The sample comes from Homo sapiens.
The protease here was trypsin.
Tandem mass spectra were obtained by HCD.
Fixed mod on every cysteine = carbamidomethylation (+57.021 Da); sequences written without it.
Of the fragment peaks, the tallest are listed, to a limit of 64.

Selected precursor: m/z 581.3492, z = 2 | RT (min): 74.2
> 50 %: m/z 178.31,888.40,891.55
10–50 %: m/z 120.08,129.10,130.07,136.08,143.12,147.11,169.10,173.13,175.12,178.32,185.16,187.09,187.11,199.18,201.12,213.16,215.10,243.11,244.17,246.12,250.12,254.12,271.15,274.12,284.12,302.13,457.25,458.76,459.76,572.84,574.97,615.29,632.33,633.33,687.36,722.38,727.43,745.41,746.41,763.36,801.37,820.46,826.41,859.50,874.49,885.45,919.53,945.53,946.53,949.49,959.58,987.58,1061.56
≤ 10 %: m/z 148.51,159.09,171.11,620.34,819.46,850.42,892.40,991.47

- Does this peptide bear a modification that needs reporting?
  No.

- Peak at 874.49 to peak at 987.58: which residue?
  The peaks are 113.09 apart, matching leucine or isoleucine (L/I) with residue mass 113.08.

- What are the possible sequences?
  NRPFLVFIR
Posterior probability: 0.95
Other possibilities: nothing close

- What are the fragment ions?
  y1 +R (175.12), y7 (891.55), b2 +NR (271.15), b6 (727.43), b7 +F (874.49), b8 +I (987.58), b2-NH3 (254.12), a8 (959.58), p-NH3 2+ (572.84), imm. F (120.08)